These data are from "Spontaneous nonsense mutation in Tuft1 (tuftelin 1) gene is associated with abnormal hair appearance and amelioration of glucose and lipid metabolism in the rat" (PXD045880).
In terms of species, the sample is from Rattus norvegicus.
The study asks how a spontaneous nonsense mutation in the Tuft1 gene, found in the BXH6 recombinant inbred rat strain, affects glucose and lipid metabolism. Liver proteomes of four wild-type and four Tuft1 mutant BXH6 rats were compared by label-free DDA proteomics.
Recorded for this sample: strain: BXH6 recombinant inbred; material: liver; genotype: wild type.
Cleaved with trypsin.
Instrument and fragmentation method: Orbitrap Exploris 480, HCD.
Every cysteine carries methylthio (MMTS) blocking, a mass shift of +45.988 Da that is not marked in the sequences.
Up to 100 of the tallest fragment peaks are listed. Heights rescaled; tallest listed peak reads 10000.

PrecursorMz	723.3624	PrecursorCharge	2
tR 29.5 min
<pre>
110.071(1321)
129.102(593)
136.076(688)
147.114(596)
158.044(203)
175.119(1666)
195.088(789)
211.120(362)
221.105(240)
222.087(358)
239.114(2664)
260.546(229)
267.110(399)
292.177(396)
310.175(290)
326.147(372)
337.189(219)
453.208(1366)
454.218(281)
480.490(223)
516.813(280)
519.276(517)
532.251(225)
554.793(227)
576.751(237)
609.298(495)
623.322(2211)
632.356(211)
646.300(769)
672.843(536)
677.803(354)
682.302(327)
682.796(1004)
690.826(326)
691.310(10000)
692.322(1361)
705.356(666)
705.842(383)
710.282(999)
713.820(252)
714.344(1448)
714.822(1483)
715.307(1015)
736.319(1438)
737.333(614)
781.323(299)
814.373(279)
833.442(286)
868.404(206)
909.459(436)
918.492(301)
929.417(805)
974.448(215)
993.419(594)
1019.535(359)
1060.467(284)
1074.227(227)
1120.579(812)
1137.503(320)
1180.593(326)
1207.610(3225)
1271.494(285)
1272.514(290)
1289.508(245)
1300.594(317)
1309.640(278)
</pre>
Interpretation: THSTTSQAIGVGMR
Estimated probability: 0.99
Mass error: +0.7 ppm
Taxon: Rattus norvegicus
Neutral mass: 1444.710 Da
Residues the ladder does not order: S6-A8, G10-M13
Marked peaks: 175.12 is y1 | 519.28 is y5 | 632.36 is y6 | 918.49 is y9 | 1019.54 is y10 | 1120.58 is y11 | 1207.61 is y12 | 672.84 is y13++ | 239.11 is b2 | 326.15 is b3 | 814.37 is b8 | 221.11 is b2-H2O | 909.46 is b9-H2O | 211.12 is a2 | 110.07 is H immonium